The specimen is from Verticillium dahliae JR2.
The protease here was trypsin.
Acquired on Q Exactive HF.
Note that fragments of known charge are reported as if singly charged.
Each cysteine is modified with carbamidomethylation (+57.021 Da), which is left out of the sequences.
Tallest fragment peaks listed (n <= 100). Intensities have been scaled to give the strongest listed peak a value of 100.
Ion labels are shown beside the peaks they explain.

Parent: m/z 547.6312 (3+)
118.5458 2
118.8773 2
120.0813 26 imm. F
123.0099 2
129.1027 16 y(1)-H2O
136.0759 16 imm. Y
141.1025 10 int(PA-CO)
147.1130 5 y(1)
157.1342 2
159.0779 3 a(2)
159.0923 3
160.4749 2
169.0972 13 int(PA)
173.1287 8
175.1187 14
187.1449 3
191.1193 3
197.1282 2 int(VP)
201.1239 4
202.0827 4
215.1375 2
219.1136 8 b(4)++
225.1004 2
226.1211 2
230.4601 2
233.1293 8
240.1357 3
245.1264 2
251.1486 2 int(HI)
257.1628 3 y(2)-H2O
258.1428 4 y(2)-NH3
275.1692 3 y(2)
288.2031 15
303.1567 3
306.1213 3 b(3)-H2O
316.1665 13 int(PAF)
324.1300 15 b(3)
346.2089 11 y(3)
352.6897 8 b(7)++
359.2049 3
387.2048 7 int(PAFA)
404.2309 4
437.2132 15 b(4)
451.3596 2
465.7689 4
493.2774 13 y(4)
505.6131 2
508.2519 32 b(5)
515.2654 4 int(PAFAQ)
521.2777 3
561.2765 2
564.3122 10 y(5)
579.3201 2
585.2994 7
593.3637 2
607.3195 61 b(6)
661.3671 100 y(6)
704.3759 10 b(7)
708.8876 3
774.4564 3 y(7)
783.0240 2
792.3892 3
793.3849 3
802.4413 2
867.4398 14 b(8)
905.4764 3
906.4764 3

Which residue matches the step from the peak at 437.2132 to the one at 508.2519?
The spacing comes out at 71.0387. That corresponds to alanine (A), residue mass 71.0371.

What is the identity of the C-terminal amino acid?
K, lysine.

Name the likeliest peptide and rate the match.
{"DAHIAVPYLPAFAQK": "near certain, 99%"}

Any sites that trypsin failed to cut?
None.

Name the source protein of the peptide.
Uncharacterized protein (VDGE_09243, A0A2J8DE77), residues 305 to 319 (not unique: other genes encoding it, 1).

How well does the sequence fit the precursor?
That is an error of -0.3 ppm, since the calculated m/z is 547.6314.

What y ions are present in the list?
y1, y2, y3, y4, y5, y6 and y7.